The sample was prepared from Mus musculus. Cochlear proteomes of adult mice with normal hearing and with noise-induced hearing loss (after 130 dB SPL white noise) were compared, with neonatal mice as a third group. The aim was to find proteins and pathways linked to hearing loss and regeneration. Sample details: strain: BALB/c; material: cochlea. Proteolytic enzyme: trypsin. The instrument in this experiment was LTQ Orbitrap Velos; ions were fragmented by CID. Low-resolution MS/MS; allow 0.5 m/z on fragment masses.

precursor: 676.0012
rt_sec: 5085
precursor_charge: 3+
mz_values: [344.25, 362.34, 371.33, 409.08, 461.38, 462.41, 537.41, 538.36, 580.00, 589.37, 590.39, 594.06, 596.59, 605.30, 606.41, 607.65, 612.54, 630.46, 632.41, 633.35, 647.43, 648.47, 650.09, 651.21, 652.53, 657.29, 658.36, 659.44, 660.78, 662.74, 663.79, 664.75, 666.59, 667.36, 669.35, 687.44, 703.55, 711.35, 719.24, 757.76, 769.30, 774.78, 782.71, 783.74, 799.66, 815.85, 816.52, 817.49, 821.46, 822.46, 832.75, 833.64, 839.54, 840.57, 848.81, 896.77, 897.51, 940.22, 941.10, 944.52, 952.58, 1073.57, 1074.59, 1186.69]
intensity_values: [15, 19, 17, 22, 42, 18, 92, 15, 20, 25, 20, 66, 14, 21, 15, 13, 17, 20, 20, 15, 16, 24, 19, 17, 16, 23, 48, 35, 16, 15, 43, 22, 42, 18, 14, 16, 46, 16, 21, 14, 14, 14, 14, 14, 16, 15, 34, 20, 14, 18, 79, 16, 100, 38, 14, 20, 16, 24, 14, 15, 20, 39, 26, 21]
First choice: NM(ox)AEQIIQEIYSQVQSK with an M+1 precursor
Chance of being right: 85%
Modifications: oxidation on M2; Elemental formula: C86H141N23O31S; Theoretical neutral mass: 2023.9885 Da; Neutral mass: 2024.982 Da (M+1 peak)
Fragment assignments:
344.25,y3-H2O
362.34,y3
461.38,y4
462.41,y4+i
537.41,b9^2
589.37,y5
594.06,b10^2
666.59,b11-H2O^2
703.55,b6
782.71,y13^2
816.52,b7
817.49,b7+i
822.46,y7-NH3
832.75,b14^2
839.54,y7
840.57,y7+i
896.77,b15^2
940.22,b16^2
944.52,b8
952.58,y8
1073.57,b9
1074.59,b9+i
1186.69,b10